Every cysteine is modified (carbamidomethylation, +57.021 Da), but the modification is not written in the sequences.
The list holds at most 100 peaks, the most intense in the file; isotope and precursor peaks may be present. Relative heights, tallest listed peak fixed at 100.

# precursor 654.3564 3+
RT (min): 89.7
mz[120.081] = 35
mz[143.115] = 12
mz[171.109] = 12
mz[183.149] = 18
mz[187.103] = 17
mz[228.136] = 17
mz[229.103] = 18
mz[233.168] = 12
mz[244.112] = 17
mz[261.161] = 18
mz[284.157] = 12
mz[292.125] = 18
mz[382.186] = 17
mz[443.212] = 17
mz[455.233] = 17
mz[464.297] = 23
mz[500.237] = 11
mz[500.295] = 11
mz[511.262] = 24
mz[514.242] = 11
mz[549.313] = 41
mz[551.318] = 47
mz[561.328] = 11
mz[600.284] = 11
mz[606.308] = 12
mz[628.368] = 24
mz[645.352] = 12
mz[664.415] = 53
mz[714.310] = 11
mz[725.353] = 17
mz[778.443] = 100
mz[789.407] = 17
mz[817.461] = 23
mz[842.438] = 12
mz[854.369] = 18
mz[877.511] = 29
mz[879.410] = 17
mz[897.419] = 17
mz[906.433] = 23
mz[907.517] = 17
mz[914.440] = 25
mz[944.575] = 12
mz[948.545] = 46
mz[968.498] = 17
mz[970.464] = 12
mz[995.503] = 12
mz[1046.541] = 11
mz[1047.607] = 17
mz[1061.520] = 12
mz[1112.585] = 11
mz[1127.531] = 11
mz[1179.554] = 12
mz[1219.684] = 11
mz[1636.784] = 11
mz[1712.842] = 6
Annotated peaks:
y(5)	551.318
y(6)	664.415
y(7)	778.443
y(8)	877.511
y(9)	948.545
y(10)	1047.607
y(12)	1219.684
b(6)	628.368
b(9)	914.440
b(9)-NH3	897.419
b(10)-H2O	995.503
Imm-F	120.081
Sequences that fit:
#1 VSTLNINGDVAVNLSGFLK (confidence 90%)
Mass error: -7.9 ppm
Intensity explained: 39%
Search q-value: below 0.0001
Protein match: Uncharacterized protein lgals4 isoform X3 (lgals4, A0A9R0BDJ3)
Species: Cyprinus carpio

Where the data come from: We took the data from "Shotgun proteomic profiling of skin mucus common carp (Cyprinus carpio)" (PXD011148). The biological material was derived from Cyprinus carpio. Recorded for this sample: material: skin mucus; treatment: Ichthyophthirius multifiliis exposure by cohabitation; time: 1 day post-exposure; group: exposed 1 day. Cleavage enzyme: trypsin. Measurements were performed with TripleTOF 5600 as the instrument.